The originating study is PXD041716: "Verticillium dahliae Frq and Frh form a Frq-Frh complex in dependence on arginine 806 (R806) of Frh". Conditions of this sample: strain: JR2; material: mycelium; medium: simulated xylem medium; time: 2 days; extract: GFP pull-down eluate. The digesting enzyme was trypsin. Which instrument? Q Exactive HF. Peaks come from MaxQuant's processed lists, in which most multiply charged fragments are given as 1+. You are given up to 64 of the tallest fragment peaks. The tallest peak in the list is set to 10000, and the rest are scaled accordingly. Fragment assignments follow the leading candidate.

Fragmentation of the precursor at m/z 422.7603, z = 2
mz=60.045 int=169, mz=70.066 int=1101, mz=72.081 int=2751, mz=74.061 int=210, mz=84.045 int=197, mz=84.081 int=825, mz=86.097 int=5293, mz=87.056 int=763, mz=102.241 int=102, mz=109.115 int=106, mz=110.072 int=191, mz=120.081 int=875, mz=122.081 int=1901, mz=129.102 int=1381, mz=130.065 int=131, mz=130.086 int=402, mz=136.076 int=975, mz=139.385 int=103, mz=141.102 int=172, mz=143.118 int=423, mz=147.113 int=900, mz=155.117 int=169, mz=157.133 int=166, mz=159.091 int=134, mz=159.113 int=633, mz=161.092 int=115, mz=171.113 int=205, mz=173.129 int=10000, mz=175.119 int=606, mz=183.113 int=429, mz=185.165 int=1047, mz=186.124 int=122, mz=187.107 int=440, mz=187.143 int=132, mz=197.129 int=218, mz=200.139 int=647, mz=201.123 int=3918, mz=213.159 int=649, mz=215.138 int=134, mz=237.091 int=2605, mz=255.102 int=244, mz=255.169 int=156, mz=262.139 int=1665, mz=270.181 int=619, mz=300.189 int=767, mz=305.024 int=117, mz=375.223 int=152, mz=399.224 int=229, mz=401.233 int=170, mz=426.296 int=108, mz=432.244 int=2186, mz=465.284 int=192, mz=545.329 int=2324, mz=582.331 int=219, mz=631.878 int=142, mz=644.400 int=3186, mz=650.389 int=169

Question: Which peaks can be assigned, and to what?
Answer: 147.113 y1 | 262.139 y2 | 375.223 y3 | 432.244 y4 | 545.329 y5 | 644.400 y6 | 201.123 b2 | 300.189 b3 | 129.102 y1-18 | 130.086 y1-17 | 183.113 b2-18 | 60.045 a1 | 173.129 a2 | 143.118 internal LG-28 | 171.113 internal LG | 185.165 internal LV-28 | 213.159 internal LV | 270.181 internal VLG | 399.224 internal LGLD | 72.081 immonium V | 84.081 immonium K-17 | 86.097 immonium L/I

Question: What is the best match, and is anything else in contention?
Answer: {"SLVLGLDK": 0.99}

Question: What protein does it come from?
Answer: Pectate lyase (BJF96_g3552, A0AA44WP29), residues 264 to 271; the same sequence is also encoded elsewhere (other genes: 1).